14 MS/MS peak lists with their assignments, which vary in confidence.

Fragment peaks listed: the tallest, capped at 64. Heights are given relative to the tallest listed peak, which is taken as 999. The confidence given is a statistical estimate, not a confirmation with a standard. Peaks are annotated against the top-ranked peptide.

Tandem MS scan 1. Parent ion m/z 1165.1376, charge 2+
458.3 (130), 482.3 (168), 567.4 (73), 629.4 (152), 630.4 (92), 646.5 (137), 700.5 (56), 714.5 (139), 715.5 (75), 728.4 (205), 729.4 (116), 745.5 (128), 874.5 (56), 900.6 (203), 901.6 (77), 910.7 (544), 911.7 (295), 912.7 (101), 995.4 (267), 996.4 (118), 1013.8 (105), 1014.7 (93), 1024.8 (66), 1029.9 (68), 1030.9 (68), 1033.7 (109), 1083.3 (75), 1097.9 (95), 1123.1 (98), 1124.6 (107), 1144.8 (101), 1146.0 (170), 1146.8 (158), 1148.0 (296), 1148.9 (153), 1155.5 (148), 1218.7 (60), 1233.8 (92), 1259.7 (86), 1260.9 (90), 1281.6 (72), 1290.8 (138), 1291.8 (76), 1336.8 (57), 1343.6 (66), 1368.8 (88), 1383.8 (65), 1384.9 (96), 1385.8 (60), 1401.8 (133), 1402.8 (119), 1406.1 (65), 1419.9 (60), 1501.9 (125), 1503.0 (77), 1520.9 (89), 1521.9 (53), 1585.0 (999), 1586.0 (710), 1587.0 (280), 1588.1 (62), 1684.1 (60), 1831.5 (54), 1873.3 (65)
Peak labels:
458.3,y4
700.5,y6 +EI
910.7,y8 +PI
1259.7,y11 +YSV
1585.0,y14 +PLD
1684.1,y15 +V
646.5,b5
745.5,b6 +V
1233.8,b10
1419.9,b12 +SV
482.3,b4-NH3
629.4,b5-NH3
728.4,b6-NH3
1401.8,b12-H2O
729.4,b6-NH3 iso1
911.7,y8 iso1
1586.0,y14 iso1
Sequences that fit:
- [Carbamidomethyl]-QLAEFVPLDYSVPIEIPTIK, 30%
- QLAE[Carbamidomethyl]FVPLDYSVPIEIPTIK, 10%
Same sequence; the site is what is uncertain.

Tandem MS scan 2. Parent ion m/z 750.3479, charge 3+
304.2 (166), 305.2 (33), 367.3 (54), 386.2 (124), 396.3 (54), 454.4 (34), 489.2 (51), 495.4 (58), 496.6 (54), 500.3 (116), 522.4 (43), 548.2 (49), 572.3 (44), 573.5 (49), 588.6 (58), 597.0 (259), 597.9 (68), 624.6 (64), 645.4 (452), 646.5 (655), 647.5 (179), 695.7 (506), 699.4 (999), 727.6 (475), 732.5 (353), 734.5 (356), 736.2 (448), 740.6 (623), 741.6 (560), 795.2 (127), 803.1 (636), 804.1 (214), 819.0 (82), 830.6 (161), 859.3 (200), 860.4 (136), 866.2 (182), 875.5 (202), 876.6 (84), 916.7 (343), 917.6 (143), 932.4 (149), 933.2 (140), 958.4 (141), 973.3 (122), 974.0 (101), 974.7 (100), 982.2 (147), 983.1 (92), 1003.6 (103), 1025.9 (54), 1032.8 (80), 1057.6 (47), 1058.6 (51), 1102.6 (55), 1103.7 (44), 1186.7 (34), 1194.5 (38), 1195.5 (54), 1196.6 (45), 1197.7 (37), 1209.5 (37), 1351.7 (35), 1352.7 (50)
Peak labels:
304.2,y2 +ER
548.2,y4 +ED
645.4,y5 +P
859.3,y7 +VD
958.4,y8 +V
1057.6,y9 +V
1186.7,y10 +E
795.2,y14(2+)
830.6,y15(2+) +A
866.2,y16(2+) +A
916.7,y17(2+) +T
982.2,y18(2+) +M
1032.8,y19(2+) +T
597.0,b12(2+)
646.5,b13(2+) +V
695.7,b14(2+) +V
803.1,b16(2+) +VD
572.3,b6-H2O
860.4,y7 iso1
Sequences that fit:
- [Carbamyl]-AATMTAAGHHAEVVVDPEDER, 80%

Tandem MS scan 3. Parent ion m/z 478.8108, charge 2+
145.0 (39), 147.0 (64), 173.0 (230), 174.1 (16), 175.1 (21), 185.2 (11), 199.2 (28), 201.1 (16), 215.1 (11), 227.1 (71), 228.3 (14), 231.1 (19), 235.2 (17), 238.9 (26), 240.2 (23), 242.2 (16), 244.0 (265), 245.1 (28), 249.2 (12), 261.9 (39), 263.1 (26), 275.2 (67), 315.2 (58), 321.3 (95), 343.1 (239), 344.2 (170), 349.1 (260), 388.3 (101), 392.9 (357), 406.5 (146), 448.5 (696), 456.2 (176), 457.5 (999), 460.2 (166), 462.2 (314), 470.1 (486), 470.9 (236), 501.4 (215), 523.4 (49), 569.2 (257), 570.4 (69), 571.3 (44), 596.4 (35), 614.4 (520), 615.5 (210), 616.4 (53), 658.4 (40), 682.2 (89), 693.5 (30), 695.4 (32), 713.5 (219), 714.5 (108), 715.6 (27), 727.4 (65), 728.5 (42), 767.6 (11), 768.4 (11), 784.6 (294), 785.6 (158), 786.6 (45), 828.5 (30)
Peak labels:
147.0,y1 +K
275.2,y2 +K
388.3,y3 +L
501.4,y4 +L
614.4,y5 +L
713.5,y6 +V
784.6,y7 +A
392.9,y7(2+)
173.0,b1 +[Carbamyl]-E
244.0,b2 +A
343.1,b3 +V
456.2,b4 +L
569.2,b5 +L
682.2,b6 +L
596.4,y5-H2O
145.0,a1
315.2,a3
470.1,parent-H2O(2+)
570.4,b5 iso1
615.5,y5 iso1
714.5,y6 iso1
785.6,y7 iso1
Sequences that fit:
- [Carbamyl]-EAVLLLKK, 90%
Elemental formula: C44H81N11O12
Calculated monoisotopic mass: 955.6066 Da
Cleavages seen: 7 of 7
Order not fixed by the main ion series: none

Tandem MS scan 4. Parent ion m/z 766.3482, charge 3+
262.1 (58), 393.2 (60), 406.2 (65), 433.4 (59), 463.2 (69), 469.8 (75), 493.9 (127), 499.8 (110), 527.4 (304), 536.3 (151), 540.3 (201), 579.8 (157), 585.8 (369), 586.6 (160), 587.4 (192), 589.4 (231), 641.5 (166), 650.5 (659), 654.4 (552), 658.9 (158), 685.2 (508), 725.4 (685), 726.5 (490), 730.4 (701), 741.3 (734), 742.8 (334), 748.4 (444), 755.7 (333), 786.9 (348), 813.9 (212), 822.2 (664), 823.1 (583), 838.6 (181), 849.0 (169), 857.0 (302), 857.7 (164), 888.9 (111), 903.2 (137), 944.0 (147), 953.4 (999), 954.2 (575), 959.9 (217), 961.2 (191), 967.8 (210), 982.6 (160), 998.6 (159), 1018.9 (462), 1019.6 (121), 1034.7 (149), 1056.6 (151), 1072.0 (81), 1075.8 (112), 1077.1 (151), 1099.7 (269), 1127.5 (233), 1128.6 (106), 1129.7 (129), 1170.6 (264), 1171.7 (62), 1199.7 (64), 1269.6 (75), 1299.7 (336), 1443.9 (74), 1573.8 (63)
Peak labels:
262.1,y2 +DK
393.2,y3 +M
540.3,y4 +F
654.4,y5 +N
725.4,y6 +A
838.6,y7 +L
998.6,y8 +C[Carbamidomethyl]
499.8,y8(2+)
1127.5,y9 +E
685.2,y17(3+)
587.4,b6
493.9,b9(2+) +FDH
1170.6,b11 +IA
585.8,b11(2+)
1299.7,b12 +E
650.5,b12(2+)
730.4,b13(2+) +C[Carbamidomethyl]
786.9,b14(2+) +L
822.2,b15(2+) +A
1018.9,b18(2+) +NFM
641.5,b12-H2O(2+)
944.0,b17-H2O(2+)
1128.6,y9 iso1
1171.7,b11 iso1
Sequences that fit:
- [Carbamyl]-GSGTQLFDHIAEC[Carbamidomethyl]LANFMDK, 45%

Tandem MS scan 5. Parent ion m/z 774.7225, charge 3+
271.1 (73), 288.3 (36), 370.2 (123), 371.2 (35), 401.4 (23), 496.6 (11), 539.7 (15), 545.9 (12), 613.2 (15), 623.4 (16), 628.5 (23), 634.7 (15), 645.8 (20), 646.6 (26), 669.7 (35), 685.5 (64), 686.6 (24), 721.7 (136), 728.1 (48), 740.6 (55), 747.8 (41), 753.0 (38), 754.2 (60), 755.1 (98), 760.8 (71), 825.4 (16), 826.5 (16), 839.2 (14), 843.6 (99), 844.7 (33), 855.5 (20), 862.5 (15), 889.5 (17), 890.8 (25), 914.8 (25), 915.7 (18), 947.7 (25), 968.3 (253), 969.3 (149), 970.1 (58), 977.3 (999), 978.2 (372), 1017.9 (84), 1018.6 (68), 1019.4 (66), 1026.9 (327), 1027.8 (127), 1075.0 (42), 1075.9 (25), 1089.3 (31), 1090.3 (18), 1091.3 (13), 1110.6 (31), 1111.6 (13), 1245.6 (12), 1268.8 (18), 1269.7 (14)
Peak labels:
288.3,y2 +LR
401.4,y3 +L
628.5,y5 +NL
685.5,y6 +G
843.6,y8 +GT
669.7,y12(2+)
977.3,y17(2+)
1026.9,y18(2+) +V
271.1,b2 +[Carbamyl]-VQ
370.2,b3 +V
1245.6,b10
740.6,b12(2+) +YA
968.3,y17-H2O(2+) or b8-NH3
1017.9,b18(2+) or y18-H2O(2+)
371.2,b3 iso1
686.6,y6 iso1
844.7,y8 iso1
Sequences that fit:
- [Carbamyl]-VQVPNC[Carbamidomethyl]DEIFYAGTGNLLLR, 85%
Elemental formula: C102H160N28O32S
Calculated monoisotopic mass: 2321.1474 Da
Cleavages seen: 9 of 19
Order not fixed by the main ion series: V1-Q2, P4-E8, I9-F10, Y11-A12, G13-T14, N16-L17, L19-R20

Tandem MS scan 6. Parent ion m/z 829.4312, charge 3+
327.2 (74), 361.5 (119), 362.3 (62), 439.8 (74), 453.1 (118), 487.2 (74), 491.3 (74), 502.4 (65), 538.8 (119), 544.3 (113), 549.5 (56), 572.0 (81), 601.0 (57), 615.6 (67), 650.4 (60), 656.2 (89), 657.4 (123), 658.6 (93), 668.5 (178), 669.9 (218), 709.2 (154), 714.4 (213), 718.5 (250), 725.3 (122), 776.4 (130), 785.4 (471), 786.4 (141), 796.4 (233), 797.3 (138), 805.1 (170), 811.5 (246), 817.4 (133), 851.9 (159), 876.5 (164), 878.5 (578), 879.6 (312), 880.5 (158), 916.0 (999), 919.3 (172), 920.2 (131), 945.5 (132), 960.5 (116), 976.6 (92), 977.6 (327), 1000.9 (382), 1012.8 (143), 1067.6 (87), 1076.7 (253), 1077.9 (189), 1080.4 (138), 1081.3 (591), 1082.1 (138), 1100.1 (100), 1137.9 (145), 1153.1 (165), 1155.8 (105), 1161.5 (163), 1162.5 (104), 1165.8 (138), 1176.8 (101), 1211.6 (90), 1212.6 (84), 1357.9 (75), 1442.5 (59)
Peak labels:
718.5,y6
878.5,y7 +C[Carbamidomethyl]
439.8,y7(2+)
977.6,y8 +V
1076.7,y9 +V
851.9,y16(2+)
916.0,y18(2+) +GA
1000.9,y20(2+) +GL
327.2,b3 +[Carbamyl]-GLL
487.2,b4 +C[Carbamidomethyl]
544.3,b5 +G
657.4,b6 +L
714.4,b7 +G
785.4,b8 +A
805.1,b17(2+)
960.5,y8-NH3
786.4,b8 iso1
879.6,y7 iso1
Sequences that fit:
- [Carbamyl]-GLLC[Carbamidomethyl]GLGAGVAEAVVVVC[Carbamidomethyl]PMETIK, 90%
Elemental formula: C107H184N28O33S3
Calculated monoisotopic mass: 2485.2743 Da
Cleavages seen: 10 of 23
Order not fixed by the main ion series: G1-L3, G9-V15, P19-K24

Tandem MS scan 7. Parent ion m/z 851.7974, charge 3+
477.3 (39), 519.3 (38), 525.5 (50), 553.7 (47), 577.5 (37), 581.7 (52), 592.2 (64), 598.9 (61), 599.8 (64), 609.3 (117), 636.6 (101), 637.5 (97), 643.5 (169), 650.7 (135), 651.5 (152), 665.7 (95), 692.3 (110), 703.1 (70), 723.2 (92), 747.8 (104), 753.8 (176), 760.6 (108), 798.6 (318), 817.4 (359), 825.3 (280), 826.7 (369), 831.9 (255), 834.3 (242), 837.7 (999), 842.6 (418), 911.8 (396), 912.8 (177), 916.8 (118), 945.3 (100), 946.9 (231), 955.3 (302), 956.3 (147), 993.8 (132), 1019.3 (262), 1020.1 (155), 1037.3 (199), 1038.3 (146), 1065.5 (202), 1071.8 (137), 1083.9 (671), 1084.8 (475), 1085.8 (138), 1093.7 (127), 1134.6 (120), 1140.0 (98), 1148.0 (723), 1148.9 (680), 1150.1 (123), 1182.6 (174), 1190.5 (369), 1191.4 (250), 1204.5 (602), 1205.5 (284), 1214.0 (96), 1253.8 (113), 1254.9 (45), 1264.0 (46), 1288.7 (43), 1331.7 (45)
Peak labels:
1253.8,y11
753.8,y13(2+) +PR
831.9,y14(2+) +R
1182.6,y19(2+)
592.2,b4
747.8,b11(2+)
798.6,b12(2+) +T
911.8,b14(2+) +LL
955.3,b15(2+) +S
1019.3,b16(2+) +Q
1083.9,b17(2+) +E
1148.0,b18(2+) +Q
1204.5,b19(2+) +I
1254.9,y11 iso1
Sequences that fit:
- [Carbamyl]-FC[Carbamidomethyl]QLLWRPRPPTLLSQEQIK, 80%

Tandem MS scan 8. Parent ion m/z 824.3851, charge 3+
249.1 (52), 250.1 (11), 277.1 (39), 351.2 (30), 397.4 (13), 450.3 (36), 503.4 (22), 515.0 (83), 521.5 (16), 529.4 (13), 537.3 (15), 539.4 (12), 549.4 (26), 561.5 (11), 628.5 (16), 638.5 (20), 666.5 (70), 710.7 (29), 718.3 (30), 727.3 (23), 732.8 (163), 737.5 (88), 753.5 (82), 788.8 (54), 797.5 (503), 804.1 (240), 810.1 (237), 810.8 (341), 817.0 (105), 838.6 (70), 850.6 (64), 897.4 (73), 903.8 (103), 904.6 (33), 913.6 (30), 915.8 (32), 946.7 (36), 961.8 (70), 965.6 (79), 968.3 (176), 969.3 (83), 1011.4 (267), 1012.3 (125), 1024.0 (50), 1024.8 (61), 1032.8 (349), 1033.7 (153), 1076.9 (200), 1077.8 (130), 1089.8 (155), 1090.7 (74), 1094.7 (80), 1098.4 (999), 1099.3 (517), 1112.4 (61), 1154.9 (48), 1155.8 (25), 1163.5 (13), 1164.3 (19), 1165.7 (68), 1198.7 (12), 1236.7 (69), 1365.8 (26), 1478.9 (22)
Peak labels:
638.5,y5
913.6,y7 +QF
903.8,y14(2+)
968.3,y15(2+) +E
1032.8,y16(2+) +E
1098.4,y17(2+) +M
277.1,b2 +YL
537.3,b4 +ME
666.5,b5 +E
1089.8,y17-NH3(2+)
249.1,a2
Sequences that fit:
- YLMEEDEDAYK[Carbamyl]KQFSQYIK, 60%
- YLMEEDEDAYKK[Carbamyl]QFSQYIK, 15%
Same sequence; the site is what is uncertain.

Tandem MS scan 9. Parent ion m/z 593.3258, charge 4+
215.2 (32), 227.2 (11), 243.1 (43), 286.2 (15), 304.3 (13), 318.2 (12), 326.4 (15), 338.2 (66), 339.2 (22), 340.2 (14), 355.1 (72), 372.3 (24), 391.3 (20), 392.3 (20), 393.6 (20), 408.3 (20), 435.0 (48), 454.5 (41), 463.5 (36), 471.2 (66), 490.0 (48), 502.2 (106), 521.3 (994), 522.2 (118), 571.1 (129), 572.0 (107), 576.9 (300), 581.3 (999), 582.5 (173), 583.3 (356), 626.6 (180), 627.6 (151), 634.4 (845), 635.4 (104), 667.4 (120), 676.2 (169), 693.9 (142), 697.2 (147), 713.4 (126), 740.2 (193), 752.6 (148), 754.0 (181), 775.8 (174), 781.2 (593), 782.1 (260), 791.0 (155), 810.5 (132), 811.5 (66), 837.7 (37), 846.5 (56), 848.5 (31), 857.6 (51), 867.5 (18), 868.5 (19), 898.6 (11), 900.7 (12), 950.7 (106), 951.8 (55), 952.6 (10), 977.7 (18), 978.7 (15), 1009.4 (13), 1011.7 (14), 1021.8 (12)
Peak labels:
576.9,y9(2+)
626.6,y10(2+) +V
676.2,y11(2+) +V
781.2,y13(2+) +PL
521.3,y13(3+)
837.7,y14(2+) +L
950.7,y16(2+) +PE
634.4,y16(3+)
243.1,b2 +IE
372.3,b3 +E
471.2,b4 +V
697.2,b6 +PE
810.5,b7 +L
693.9,b12-H2O(2+)
215.2,a2
811.5,b7 iso1
Sequences that fit:
- IEEVPELPLVVE[Carbamidomethyl]DKVEGYKK, 10%
- IEEVPELPLVVEDKVE[Carbamidomethyl]GYKK, 10%
- IEEVPELPLVVEDKVEGYK[Carbamidomethyl]K, 5%
- IEEVPELPLVVEDK[Carbamidomethyl]VEGYKK, 5%
Same sequence; the site is what is uncertain.

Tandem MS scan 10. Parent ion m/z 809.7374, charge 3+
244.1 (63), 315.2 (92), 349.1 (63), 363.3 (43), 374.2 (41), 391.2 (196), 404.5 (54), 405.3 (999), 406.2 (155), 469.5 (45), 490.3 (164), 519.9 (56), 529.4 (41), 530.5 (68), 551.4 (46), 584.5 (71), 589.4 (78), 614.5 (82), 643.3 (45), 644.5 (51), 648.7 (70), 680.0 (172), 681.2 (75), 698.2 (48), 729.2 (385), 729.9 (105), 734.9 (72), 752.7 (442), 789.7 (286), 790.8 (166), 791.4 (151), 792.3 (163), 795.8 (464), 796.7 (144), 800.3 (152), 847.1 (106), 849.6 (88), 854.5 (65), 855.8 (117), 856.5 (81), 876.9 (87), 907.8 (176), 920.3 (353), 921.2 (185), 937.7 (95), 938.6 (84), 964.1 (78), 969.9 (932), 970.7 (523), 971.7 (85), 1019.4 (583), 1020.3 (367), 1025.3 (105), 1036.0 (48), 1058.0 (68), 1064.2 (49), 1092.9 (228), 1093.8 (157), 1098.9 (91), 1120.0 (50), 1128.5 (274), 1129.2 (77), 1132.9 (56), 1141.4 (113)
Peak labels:
315.2,y3 +PAK
614.5,y5 +LW
800.3,y7 +AD
937.7,y8 +H
469.5,y8(2+)
519.9,y9(2+) +T
584.5,y10(2+) +E
855.8,y14(2+)
920.3,y15(2+) +E
969.9,y16(2+) +V
1019.4,y17(2+) +V
680.0,y17(3+)
1092.9,y18(2+) +F
1128.5,y19(2+) +A
752.7,y19(3+)
244.1,b2 +[Carbamyl]-EA
391.2,b3 +F
490.3,b4 +V
589.4,b5 +V
907.8,b15(2+)
964.1,b16(2+) +L
1141.4,b19(2+) +WPA
729.2,y6 or y18(3+)
Sequences that fit:
- [Carbamyl]-EAFVVEEWVKETHADLWPAK, 85%
Elemental formula: C113H163N27O33
Calculated monoisotopic mass: 2426.1907 Da
Cleavages seen: 14 of 19
Order not fixed by the main ion series: E7-K10, A14-D15, P18-A19

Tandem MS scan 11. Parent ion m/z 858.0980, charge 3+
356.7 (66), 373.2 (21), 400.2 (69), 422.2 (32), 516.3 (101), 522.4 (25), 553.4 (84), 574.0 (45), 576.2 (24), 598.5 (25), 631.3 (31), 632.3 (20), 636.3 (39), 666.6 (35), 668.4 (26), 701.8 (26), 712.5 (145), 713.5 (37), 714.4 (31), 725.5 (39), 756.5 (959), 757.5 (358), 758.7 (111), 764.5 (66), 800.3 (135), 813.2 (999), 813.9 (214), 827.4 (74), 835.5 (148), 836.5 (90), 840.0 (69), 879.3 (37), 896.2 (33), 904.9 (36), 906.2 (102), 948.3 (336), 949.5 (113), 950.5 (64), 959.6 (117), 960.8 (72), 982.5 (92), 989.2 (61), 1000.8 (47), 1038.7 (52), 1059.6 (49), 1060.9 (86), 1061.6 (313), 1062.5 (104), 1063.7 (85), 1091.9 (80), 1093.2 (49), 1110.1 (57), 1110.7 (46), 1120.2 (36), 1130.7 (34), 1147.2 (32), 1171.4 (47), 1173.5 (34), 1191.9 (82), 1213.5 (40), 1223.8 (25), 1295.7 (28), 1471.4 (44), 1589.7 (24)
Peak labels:
516.3,y4
712.5,y6 +PV
959.6,y8 +C[Carbamidomethyl]S
756.5,y13(2+)
813.2,y14(2+) +L
1091.9,y19(2+)
1191.9,y21(2+) +SL
764.5,b6
835.5,b7 +A
948.3,b8 +I
1061.6,b9 +L
598.5,y5-NH3
373.2,b3-H2O
1130.7,a10
713.5,y6 iso1
836.5,b7 iso1
949.5,b8 iso1
960.8,y8 iso1
1062.5,b9 iso1
Sequences that fit:
- [Carbamyl]-FSLDEEAILPDQIVC[Carbamidomethyl]SPVPMLR, 90%
Elemental formula: C113H182N28O36S2
Calculated monoisotopic mass: 2571.2713 Da
Cleavages seen: 9 of 21
Order not fixed by the main ion series: S2-L3, D4-E6, P10-V14, C15-S16, P17-V18, P19-R22

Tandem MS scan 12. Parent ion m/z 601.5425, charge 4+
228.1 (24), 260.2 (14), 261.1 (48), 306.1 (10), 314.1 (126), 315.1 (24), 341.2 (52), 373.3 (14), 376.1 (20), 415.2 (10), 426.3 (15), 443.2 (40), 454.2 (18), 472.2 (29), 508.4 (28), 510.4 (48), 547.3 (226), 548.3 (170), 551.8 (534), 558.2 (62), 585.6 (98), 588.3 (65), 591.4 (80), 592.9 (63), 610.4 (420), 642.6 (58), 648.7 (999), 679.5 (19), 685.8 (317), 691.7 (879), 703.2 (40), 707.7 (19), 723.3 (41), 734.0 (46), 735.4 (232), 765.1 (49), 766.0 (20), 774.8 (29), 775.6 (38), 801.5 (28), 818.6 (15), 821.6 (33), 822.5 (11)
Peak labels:
801.5,y6
508.4,y8(2+) +TL
765.1,y13(2+)
821.6,y14(2+) +I
591.4,y15(3+) +E
610.4,y16(3+) +G
648.7,y17(3+) +D
691.7,y18(3+) +E
735.4,y19(3+) +M
314.1,b3-H2O
Sequences that fit:
- EAMEDGEIDGNKVTLD[Carbamidomethyl]WAKPK, 25%
- EAMEDGEIDGNK[Carbamidomethyl]VTLDWAKPK, 15%
- EAMEDGEIDGNKVTLDWAK[Carbamidomethyl]PK, 15%
- EAMEDGEID[Carbamidomethyl]GNKVTLDWAKPK, 5%
Same sequence; the site is what is uncertain.

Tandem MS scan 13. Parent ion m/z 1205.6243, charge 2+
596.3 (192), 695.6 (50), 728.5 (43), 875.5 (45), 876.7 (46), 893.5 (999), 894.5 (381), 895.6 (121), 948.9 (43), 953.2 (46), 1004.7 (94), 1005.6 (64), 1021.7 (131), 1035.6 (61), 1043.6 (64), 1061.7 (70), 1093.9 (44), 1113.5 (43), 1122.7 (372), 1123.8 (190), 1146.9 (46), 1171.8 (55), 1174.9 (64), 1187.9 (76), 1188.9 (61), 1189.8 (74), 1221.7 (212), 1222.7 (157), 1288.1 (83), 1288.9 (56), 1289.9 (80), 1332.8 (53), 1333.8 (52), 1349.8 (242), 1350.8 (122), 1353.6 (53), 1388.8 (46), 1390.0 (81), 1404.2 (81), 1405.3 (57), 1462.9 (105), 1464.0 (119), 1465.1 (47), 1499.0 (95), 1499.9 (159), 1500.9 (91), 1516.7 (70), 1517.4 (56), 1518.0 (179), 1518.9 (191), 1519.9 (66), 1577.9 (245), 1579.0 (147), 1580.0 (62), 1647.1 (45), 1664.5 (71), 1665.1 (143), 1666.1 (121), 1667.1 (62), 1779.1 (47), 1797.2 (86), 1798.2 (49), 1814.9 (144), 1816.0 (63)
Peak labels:
596.3,y5
695.6,y6 +V
893.5,y8 +PT
1021.7,y9 +Q
1122.7,y10 +T
1221.7,y11 +V
1349.8,y12 +Q
1462.9,y13 +L
1577.9,y14 +N[Deamidated]
1665.1,y15 +S
1061.7,b10
1189.8,b11 +Q
1390.0,b13 +VT
1518.0,b14 +Q
1814.9,b17 +PTV
875.5,y8-H2O
876.7,y8-NH3
1004.7,y9-NH3
1332.8,y12-NH3
728.5,b7-H2O
1043.6,b10-H2O
1171.8,b11-H2O
1499.9,b14-H2O
1797.2,b17-H2O
894.5,y8 iso1
1005.6,y9-NH3 iso1
1123.8,y10 iso1
1222.7,y11 iso1
1333.8,y12-NH3 iso1
1350.8,y12 iso1
1464.0,y13 iso1
1518.9,b14 iso1
1579.0,y14 iso1
1666.1,y15 iso1
1816.0,b17 iso1
Sequences that fit:
- LLDFGSLSN[Deamidated]LQVTQPTVGMNFK, 80%
- LLDFGSLSNLQ[Deamidated]VTQPTVGMNFK, 10%
Same sequence; the site is what is uncertain.

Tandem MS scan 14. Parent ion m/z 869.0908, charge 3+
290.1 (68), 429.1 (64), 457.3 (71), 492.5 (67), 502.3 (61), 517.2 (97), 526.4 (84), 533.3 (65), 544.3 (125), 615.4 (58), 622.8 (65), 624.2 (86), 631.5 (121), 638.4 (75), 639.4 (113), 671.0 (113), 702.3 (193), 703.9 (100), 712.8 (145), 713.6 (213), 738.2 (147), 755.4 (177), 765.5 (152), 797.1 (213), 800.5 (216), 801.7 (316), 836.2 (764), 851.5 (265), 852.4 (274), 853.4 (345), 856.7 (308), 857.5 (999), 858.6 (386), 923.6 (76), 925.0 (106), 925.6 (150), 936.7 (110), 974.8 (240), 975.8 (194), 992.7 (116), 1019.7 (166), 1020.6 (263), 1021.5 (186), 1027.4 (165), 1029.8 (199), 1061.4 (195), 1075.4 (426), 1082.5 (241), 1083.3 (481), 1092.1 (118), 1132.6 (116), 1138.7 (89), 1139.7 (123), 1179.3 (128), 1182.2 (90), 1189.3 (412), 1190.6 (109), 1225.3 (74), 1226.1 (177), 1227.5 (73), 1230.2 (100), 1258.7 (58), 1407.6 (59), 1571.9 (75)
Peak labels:
290.1,y2 +DR
517.2,y4 +QV
800.5,y7 +PDA
857.5,y8 +G
1020.6,y9 +Y
624.2,y11(2+) +NL
1075.4,y19(2+)
1225.3,y22(2+) +TAQ
457.3,b4
544.3,b5 +S
615.4,y11-H2O(2+)
526.4,b5-H2O
639.4,b6-H2O
671.0,b12-H2O(2+)
858.6,y8 iso1
1021.5,y9 iso1
Sequences that fit:
- [Carbamyl]-ITAQSIEELC[Carbamidomethyl]AVNLYGPDAQVDR, 90%
Elemental formula: C110H177N31O40S
Calculated monoisotopic mass: 2604.2490 Da
Cleavages seen: 9 of 22
Order not fixed by the main ion series: T2-Q4, I6-V12, N13-L14, P17-A19, Q20-V21, D22-R23

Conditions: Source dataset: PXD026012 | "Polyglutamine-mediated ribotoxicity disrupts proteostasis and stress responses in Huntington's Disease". The study's record names Homo sapiens and Mus musculus. The study asks how polyglutamine-expanded huntingtin disrupts translation, leading to ribosome pausing, collisions and eIF5A depletion in Huntington's disease models. Proteomics was done on isolated polysomes, including RNase-digested polysomes, and on detergent-resistant aggregate fractions from HD mouse brain and cultured cells. Cleavage enzyme: trypsin. The fragment scans are low resolution (about ±0.5 m/z).